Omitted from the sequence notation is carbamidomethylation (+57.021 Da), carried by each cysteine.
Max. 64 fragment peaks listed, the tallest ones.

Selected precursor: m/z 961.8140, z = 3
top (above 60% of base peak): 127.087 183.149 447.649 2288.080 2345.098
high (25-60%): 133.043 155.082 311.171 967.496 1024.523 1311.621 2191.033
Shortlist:
1. GLTGPIGPP(ox)GPAGAP(ox)GDKGETGPSGPAGPTGAR [speculative]
Assigned peaks: 967.496 y_11, 1024.523 y_12, 1311.621 y_15, 2191.033 y_25, 2288.080 y_26, 2345.098 y_27, 311.171 b_4-18, 127.087 int. GP-28, 155.082 int. GP

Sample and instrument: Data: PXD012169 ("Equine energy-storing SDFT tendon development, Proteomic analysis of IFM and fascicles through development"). The analysed material came from Equus caballus. Conditions of this sample: material: superficial digital flexor tendon fascicles; time: 0 days (not weight-bearing). Protein cleavage by trypsin. MS instrument: Q Exactive.